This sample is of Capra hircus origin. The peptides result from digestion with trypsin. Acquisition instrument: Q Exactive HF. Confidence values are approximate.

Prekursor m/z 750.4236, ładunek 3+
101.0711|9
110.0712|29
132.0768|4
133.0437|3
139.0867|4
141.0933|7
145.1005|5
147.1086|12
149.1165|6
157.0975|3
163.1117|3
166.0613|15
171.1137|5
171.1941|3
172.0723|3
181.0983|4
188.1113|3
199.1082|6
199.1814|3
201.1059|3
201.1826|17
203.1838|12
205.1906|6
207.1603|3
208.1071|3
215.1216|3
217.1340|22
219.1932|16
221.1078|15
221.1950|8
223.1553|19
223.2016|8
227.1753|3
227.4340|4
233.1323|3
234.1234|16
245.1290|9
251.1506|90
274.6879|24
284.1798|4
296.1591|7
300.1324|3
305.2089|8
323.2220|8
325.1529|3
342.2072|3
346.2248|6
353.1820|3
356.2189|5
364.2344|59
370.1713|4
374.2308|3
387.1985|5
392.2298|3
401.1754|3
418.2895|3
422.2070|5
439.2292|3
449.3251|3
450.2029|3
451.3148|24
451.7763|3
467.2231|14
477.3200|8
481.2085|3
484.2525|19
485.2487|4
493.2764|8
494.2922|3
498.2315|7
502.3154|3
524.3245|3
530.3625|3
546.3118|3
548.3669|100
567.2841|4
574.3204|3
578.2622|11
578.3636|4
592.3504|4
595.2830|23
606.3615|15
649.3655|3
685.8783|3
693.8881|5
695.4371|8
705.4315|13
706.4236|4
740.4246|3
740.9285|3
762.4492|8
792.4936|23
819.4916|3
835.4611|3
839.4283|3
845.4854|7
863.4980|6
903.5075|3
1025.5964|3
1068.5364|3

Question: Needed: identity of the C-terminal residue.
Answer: K, lysine.

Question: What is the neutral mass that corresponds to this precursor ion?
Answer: Subtract 1.00728 from the m/z and multiply the result by 3: 2248.249 Da.

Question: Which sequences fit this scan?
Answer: LHIIEVGTPPTGNQPFPK[iTRAQ8plex]
Chance of being right: 99%

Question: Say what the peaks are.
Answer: y(1)+ = 451.3148; y(2)+ = 548.3669; y(2)++ = 274.6879; y(3)+ = 695.4371; y(4)+ = 792.4936; y(7)++ = 546.3118; y(10)++ = 693.8881; b(2)+ = 251.1506; b(3)+ = 364.2344; b(4)+ = 477.3200; b(5)+ = 606.3615; b(6)+ = 705.4315; b(7)+ = 762.4492; b(8)+ = 863.4980; y(2)-H2O+ = 530.3625; b(3)-H2O+ = 346.2248; b(8)-H2O+ = 845.4854; a(2)+ = 223.1553; a(4)+ = 449.3251; a(5)+ = 578.3636; VG internal = 157.0975; TP-CO internal = 171.1137; GN internal = 172.0723; TP-H2O internal = 181.0983; TP internal = 199.1082; II-CO internal = 199.1814; PF-CO internal = 217.1340; II internal = 227.1753; PF internal = 245.1290; TPP internal = 296.1591; GNQ internal = 300.1324; GTPP internal = 353.1820; IIE internal = 356.2189; PTGN internal = 370.1713; TGNQ internal = 401.1754; PPTGN internal = 467.2231; HIIE internal = 493.2764; PTGNQ internal = 498.2315; PPTGNQ internal = 595.2830; Q immonium = 101.0711; H immonium = 110.0712